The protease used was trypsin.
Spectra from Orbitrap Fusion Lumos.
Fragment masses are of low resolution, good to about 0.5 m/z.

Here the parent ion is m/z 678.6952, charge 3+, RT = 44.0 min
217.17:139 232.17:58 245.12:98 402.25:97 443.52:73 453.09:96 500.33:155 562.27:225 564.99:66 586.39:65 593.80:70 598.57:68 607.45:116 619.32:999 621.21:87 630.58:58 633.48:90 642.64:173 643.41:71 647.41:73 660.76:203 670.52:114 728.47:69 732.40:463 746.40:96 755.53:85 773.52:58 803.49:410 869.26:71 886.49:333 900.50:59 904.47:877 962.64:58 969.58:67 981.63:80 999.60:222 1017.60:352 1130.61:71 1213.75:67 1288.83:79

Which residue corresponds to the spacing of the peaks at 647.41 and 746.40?
A gap of 98.99 fits valine (V), residue mass 99.07.

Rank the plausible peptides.
MLSSVEVGTLITALGC[+57.0215]GIGR (confidence 0.99)

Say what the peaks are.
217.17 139 a2
232.17 58 y2
245.12 98 b2
402.25 97 y4
443.52 73 n/a
453.09 96 y9^2 or b9^2
500.33 155 n/a
562.27 225 y5
564.99 66 n/a
586.39 65 n/a
593.80 70 n/a
598.57 68 n/a
607.45 116 b12-H2O^2 or y12-H2O^2
619.32 999 y6
621.21 87 n/a
630.58 58 n/a
633.48 90 n/a
642.64 173 n/a
643.41 71 n/a
647.41 73 b6
660.76 203 n/a
670.52 114 n/a
728.47 69 n/a
732.40 463 y7
746.40 96 b7
755.53 85 n/a
773.52 58 n/a
803.49 410 y8
869.26 71 n/a
886.49 333 n/a
900.50 59 n/a
904.47 877 y9 or b9
962.64 58 n/a
969.58 67 n/a
981.63 80 n/a
999.60 222 y10-H2O or b10-H2O
1017.60 352 y10 or b10
1130.61 71 n/a
1213.75 67 n/a
1288.83 79 y13

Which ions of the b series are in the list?
b2, b6 and b7.

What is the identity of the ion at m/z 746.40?
The signal at m/z 746.40 is annotated b7: the first 7 residues (MLSSVEV), charge 1+.

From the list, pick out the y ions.
y2, y4, y5, y6, y7, y8 and y13.